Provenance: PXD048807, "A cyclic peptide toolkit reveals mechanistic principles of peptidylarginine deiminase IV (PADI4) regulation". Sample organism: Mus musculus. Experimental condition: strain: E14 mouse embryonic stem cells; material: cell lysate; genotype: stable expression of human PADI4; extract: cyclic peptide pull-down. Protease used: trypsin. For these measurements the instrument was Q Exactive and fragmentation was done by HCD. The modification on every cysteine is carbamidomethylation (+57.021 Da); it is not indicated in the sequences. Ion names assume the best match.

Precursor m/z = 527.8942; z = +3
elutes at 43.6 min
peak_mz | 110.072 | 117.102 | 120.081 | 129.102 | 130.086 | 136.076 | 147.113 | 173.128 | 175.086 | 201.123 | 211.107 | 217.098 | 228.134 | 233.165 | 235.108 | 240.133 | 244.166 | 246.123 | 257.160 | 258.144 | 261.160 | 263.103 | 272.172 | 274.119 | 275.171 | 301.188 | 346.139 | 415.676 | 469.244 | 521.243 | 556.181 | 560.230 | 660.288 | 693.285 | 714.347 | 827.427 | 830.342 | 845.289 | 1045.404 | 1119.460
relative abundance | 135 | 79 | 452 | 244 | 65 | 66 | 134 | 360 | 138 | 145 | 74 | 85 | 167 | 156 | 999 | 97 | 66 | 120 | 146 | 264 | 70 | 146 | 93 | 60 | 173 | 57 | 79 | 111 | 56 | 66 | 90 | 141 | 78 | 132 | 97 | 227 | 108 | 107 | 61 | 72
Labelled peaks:
y1 +K: 147.113
y2 +Q: 275.171
y4 +MD: 521.243
y6 +GD: 693.285
y7 +H: 830.342
y7^2: 415.676
y10 +SAM: 1119.460
y10^2: 560.230
y12^2 +TV: 660.288
b2 +DF: 263.103
y1-H2O: 129.102
y1-NH3: 130.086
y2-H2O: 257.160
y2-NH3: 258.144
b3-H2O: 346.139
a2: 235.108
TV-CO internal: 173.128
TV internal: 201.123
imm(H): 110.072
imm(F): 120.081
First choice: DFTVSAMHGDMDQK, 99%
Mods: none; Precursor error: +0.5 ppm; Share of listed intensity explained: 67%; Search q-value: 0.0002